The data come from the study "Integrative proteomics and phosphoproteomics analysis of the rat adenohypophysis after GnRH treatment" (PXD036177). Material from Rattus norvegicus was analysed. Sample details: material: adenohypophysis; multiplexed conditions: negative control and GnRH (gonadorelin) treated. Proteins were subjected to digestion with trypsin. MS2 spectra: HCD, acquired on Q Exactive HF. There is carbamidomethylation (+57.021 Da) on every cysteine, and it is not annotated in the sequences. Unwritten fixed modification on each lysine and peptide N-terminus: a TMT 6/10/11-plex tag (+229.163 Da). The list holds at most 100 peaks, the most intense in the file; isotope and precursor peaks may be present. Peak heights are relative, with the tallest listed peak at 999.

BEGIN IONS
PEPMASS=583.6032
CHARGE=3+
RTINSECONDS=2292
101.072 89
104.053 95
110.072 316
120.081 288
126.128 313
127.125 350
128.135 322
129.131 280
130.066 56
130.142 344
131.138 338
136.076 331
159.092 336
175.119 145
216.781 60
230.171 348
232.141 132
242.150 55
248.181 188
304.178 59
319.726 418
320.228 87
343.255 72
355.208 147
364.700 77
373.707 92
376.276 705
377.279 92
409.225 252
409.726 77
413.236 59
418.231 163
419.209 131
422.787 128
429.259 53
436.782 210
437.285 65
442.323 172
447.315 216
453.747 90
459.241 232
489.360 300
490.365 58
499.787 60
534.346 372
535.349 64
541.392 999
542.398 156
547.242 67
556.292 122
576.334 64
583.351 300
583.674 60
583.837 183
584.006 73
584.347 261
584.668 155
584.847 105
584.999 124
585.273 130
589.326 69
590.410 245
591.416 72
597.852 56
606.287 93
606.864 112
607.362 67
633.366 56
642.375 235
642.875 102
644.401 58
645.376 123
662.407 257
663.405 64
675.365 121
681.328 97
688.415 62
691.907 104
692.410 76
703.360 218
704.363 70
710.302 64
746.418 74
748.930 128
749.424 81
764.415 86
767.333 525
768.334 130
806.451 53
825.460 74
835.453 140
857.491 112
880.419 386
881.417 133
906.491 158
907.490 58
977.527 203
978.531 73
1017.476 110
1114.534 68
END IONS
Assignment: GGDPFWDGPGDPM(ox)R
Assignment confidence: good
Modifications: oxidation on M13 | Chemical formula: C74[13C]4H110N19[15N]O24S | Calculated mass: 1747.7827 Da | Mass error: +2.9 ppm | Matched intensity: 26% | Bond coverage: 5 of 13 | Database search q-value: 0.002 | Protein match: Serine/threonine-protein phosphatase 1 regulatory subunit 10 (Ppp1r10, O55000) | Precursor neutral mass: 1747.788 Da | Residues whose order the peaks leave open: G1-D3, W6-D11, P12-M13
Assigned peaks: tag reporter at 127.125 | intact tag at 230.171 | tag reporter at 130.142 | tag reporter at 131.138 | Imm-W at 159.092 | tag reporter at 128.135 | tag reporter at 126.128 | Imm-F at 120.081 | tag reporter at 129.131 | b3 at 459.241 | b5 at 703.360 | y3-CH4SO at 355.208 | y1 at 175.119 | y3 at 419.209 | b4 at 556.292 | a5 at 675.365 | y7-CH4SO at 681.328 | Imm-M at 104.053 | b5 M+1 at 704.363